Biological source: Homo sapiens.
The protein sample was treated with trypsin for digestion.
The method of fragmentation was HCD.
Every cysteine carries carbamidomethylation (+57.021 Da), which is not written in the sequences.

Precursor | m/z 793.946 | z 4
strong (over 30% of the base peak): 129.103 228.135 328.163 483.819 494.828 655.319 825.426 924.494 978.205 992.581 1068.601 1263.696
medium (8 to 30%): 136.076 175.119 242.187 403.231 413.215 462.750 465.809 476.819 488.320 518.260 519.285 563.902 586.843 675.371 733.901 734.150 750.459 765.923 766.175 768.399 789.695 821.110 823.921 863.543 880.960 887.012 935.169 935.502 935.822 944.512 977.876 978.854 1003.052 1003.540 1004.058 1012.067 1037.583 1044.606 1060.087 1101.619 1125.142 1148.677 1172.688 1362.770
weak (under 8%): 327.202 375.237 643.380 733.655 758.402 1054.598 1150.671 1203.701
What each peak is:
mz,ion
175.119,y1
403.231,y3
518.260,y4
655.319,y5
328.163,y5++
768.399,y6
825.426,y7
413.215,y7++
924.494,y8
462.750,y8++
1037.583,y9
519.285,y9++
1150.671,y10
758.402,y13++
823.921,y14++
944.512,y16++
935.169,y24+++
977.876,y25+++
733.655,y25++++
242.187,b2
1044.606,b9
1172.688,b10
586.843,b10++
643.380,b11++
887.012,b15++
1012.067,b17++
1068.601,b18++
1125.142,b19++
935.502,y16-H2O++
1003.052,b17-H2O++
1003.540,b17-NH3++
1060.087,b18-NH3++
789.695,p-NH3++++
136.076,imm. Y
733.901,y25++++ 13C
734.150,y25++++ 13C2
978.205,y25+++ 13C
Interpretation: LKKDVEFLAQLKLMDYSLLVGIHDVER
Confidence in the match: 99%
Modifications: none | Explained intensity: 56% | Bonds covered: 17 of 26 | Source protein: Phosphatidylinositol 5-phosphate 4-kinase type-2 alpha (PIP4K2A, P48426) | Species: Homo sapiens